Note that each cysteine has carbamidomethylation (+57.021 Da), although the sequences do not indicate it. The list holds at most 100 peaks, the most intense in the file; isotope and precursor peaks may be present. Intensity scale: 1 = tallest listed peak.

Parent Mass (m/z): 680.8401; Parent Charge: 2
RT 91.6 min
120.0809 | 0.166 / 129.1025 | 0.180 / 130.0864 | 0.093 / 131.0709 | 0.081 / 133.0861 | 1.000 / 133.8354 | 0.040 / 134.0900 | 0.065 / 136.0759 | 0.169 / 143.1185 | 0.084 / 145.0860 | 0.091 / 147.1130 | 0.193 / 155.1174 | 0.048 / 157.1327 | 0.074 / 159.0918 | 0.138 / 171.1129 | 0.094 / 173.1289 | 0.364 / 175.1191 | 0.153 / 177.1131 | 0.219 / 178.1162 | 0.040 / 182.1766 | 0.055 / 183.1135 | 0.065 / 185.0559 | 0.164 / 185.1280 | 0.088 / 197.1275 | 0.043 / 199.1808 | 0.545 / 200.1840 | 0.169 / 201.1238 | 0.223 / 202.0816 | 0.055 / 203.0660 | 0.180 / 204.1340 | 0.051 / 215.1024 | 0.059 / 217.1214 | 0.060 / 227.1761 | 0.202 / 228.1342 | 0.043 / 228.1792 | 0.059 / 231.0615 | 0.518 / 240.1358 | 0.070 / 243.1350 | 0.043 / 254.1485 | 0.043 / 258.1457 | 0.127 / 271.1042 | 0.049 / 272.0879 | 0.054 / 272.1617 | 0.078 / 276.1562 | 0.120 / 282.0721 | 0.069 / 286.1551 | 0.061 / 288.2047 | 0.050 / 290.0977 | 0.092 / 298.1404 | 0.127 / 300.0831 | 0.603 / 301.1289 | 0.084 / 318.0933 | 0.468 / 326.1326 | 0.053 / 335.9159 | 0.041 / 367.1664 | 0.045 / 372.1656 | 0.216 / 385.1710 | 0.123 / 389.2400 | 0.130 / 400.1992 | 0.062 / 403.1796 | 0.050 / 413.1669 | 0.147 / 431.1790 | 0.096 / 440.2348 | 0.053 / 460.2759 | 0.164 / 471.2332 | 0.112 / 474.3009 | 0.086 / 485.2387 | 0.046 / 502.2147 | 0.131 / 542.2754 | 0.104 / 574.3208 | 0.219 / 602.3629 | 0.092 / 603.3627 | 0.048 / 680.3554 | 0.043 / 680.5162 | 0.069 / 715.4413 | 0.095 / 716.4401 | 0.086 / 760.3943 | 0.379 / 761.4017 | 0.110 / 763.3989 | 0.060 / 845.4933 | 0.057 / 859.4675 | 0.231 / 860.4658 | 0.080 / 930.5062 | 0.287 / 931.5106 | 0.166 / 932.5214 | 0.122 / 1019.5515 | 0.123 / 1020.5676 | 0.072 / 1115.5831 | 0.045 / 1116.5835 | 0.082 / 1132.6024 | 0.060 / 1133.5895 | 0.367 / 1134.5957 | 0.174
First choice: DDSLAVWNALEK
P(correct): 99%
Elemental formula: C60H93N15O21
Theoretical neutral mass: 1359.6670 Da
Mass error: -1.0 ppm
Explained intensity: 43%
Bonds covered: 10 of 11
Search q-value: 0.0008
Observed mass: 1359.666 Da
Interpreted peaks: 147.11 = y1; 276.16 = y2; 389.24 = y3; 460.28 = y4; 574.32 = y5; 760.39 = y6; 859.47 = y7; 930.51 = y8; 231.06 = b2; 318.09 = b3; 431.18 = b4; 502.21 = b5; 129.10 = y1-H2O; 130.09 = y1-NH3; 258.15 = y2-H2O; 300.08 = b3-H2O; 413.17 = b4-H2O; 203.07 = a2; 290.10 = a3; 403.18 = a4; 254.15 = int(SLA-H2O); 272.16 = int(SLA); 372.17 = int(WNA); 400.20 = int(VWN); 471.23 = int(AVWN); 159.09 = immonium W; 761.40 = y6+i; 860.47 = y7+i; 931.51 = y8+i; 932.52 = y8+2i

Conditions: The protein sample was treated with trypsin for digestion. The data come from Q Exactive HF.